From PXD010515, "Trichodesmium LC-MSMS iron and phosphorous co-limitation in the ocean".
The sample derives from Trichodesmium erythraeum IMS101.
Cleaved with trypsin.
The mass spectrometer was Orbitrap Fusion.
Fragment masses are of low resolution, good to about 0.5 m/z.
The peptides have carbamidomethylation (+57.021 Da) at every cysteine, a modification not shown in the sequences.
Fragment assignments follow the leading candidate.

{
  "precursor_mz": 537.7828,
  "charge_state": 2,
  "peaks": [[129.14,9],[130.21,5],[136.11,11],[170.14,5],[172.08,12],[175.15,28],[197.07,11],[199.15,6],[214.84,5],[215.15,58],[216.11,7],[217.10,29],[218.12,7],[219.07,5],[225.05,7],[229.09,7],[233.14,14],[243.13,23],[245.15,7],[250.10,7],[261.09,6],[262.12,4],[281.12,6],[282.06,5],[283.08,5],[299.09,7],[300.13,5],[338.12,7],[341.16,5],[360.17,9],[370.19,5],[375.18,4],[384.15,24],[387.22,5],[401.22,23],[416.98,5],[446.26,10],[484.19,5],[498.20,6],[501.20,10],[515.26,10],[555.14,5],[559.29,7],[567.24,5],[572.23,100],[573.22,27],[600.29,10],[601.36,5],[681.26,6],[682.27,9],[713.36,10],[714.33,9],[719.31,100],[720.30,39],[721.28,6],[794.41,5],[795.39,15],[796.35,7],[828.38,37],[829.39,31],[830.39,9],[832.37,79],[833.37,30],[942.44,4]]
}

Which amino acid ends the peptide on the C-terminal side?
Arginine, R.

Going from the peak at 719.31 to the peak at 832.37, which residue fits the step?
A difference of 113.06 is observed; it matches leucine or isoleucine (L/I), residue mass 113.08.

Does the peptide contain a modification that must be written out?
No, none to report.

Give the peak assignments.
175.15: y_1, 401.22: y_3, 515.26: y_4, 572.23: y_5, 719.31: y_6, 360.17: y_6(2+), 832.37: y_7, 243.13: b_2, 384.15: y_3-NH3, 498.20: y_4-NH3, 225.05: b_2-H2O, 338.12: b_3-H2O, 215.15: a_2, 573.22: y_5 13C, 720.30: y_6 13C, 833.37: y_7 13C

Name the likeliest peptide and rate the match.
EILFGNPER
Posterior probability: 0.99
Competing matches: none in contention